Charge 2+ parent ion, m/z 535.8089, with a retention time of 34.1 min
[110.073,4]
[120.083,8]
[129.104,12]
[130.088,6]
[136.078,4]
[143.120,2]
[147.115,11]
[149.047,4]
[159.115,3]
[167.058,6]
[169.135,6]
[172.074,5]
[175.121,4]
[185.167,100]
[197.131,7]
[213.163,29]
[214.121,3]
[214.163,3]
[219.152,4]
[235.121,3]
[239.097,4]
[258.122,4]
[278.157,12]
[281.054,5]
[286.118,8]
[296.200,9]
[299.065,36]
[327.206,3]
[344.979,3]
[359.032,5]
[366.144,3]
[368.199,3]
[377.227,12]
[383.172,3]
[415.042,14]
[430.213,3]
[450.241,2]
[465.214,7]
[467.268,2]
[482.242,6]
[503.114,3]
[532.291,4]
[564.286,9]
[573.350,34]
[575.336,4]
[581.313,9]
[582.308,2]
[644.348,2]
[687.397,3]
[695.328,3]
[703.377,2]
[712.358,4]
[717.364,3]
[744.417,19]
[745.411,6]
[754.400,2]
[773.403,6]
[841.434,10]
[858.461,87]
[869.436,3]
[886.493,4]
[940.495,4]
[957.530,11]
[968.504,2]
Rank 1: LVNGNPVVMK (very strong)
Modifications: none
Chemical formula: C47H83N13O13S
Theoretical neutral mass: 1069.5954 Da
Mass error: +7.3 ppm
Intensity explained: 65%
Protein's organism: Homo sapiens
Annotated peaks:
| m/z | ion |
|---|---|
| 147.12 | y1 |
| 278.16 | y2 |
| 377.23 | y3 |
| 573.35 | y5 |
| 687.40 | y6 |
| 744.42 | y7 |
| 858.46 | y8 |
| 957.53 | y9 |
| 213.16 | b2 |
| 327.21 | b3 |
| 129.10 | y1-H2O |
| 130.09 | y1-NH3 |
| 841.43 | y8-NH3 |
| 185.17 | a2 |
| 169.14 | internal PV-CO |
| 172.07 | internal NG |
| 197.13 | internal PV |
| 214.12 | internal VN |
| 286.12 | internal NGN |
| 296.20 | internal PVV |
| 368.20 | internal GNPV |
| 383.17 | internal NGNP |

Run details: Source species: Homo sapiens. enzyme=trypsin. Precursor fragmentation: HCD.